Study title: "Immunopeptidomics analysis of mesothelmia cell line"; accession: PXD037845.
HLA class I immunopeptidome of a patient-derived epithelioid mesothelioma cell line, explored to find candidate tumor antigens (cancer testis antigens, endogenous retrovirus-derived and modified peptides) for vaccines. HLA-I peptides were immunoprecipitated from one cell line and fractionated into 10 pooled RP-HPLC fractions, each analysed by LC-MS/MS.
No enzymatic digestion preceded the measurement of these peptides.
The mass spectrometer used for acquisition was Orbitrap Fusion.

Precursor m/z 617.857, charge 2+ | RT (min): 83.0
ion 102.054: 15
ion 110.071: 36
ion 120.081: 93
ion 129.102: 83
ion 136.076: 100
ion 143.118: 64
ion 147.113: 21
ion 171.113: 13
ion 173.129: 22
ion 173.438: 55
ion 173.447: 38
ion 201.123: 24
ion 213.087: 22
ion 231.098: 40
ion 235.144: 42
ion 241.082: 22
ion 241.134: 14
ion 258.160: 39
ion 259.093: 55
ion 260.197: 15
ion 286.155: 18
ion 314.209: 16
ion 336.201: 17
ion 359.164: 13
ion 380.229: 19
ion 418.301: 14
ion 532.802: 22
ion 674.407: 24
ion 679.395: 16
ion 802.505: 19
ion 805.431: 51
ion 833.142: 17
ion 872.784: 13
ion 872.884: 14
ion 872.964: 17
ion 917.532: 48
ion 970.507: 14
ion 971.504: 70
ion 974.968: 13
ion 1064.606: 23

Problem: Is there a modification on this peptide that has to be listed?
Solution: None.

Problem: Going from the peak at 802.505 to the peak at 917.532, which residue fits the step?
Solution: Observed difference: 115.027. Matching residue: aspartate (D). Residue mass: 115.027.

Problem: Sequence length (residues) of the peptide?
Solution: It contains 11 residues.

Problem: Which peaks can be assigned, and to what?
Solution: y1 +K 147.113, y2 +L 260.197, y6 674.407, y7 +K 802.505, y8 +D 917.532, y9 +F 1064.606, y9^2 532.802, b2 +AV 171.113, y1-H2O 129.102, a2 143.118, imm(E) 102.054, imm(F) 120.081

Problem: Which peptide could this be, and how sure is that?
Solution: AVFDKTLAELK, probability 0.99